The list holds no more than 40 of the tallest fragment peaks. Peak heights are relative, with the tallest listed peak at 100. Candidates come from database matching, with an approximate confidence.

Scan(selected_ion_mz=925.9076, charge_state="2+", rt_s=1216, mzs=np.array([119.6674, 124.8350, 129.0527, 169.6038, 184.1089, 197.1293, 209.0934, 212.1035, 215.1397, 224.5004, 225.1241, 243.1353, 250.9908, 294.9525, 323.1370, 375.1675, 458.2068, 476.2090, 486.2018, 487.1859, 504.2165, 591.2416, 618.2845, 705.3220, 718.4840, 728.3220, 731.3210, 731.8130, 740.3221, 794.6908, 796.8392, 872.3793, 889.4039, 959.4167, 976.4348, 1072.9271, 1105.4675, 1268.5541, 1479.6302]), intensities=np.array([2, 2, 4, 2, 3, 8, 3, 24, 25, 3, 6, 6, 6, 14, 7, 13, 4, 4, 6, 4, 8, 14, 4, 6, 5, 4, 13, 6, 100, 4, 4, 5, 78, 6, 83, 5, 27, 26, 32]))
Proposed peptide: EIEPNYESPSSNNQDK, probability 0.99
Calculated mass: 1849.7966 Da
Precursor mass error: +2.2 ppm
Cleavages seen: 8 of 15
Source protein: Inactive tyrosine-protein kinase PEAK1 (PEAK1, Q9H792)
Peak identities: 184.1089 internal PN-CO, 212.1035 internal PN, 215.1397 a2, 225.1241 b2-H2O, 243.1353 b2, 375.1675 internal PNY, 591.2416 internal PNYES, 618.2845 y5, 705.3220 y6, 728.3220 b6-H2O, 731.3210 y13-H2O++, 731.8130 y13-NH3++, 740.3221 y13++, 872.3793 y8-NH3, 889.4039 y8, 959.4167 y9-NH3, 976.4348 y9, 1105.4675 y10, 1268.5541 y11, 1479.6302 y13

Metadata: Biological source: Homo sapiens. The proteins had been digested by trypsin. Fragmentation used: HCD.